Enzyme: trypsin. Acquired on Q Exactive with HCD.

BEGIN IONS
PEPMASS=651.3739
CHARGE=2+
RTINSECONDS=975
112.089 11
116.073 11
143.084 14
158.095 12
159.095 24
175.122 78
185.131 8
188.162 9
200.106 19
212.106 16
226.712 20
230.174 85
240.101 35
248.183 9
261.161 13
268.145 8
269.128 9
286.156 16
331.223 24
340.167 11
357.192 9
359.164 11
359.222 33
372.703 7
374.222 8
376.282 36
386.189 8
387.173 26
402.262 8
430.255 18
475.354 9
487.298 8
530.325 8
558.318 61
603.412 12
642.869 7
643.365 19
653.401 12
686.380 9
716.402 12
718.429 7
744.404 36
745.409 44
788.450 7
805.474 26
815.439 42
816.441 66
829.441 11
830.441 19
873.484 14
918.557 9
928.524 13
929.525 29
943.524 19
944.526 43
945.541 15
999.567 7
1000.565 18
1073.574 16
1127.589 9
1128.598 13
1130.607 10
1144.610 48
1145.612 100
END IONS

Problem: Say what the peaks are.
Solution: {"175.122": "y1 +R", "374.222": "y3 +AQ", "487.298": "y4 +L", "943.524": "y8", "359.222": "b1 +(+229.16)-E", "430.255": "b2 +A", "558.318": "b3 +Q", "744.404": "b4 +W", "815.439": "b5 +A", "928.524": "b6 +L", "999.567": "b7 +A", "158.095": "y1-NH3", "286.156": "y2-NH3", "357.192": "y3-NH3", "331.223": "a1", "402.262": "a2", "530.325": "a3", "716.402": "a4", "642.869": "parent-NH3++", "386.189": "int AQW", "112.089": "immonium R-NH3", "159.095": "immonium W", "230.174": "tag ion"}

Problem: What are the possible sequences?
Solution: {"(+229.16)-EAQWALAQR": 0.99}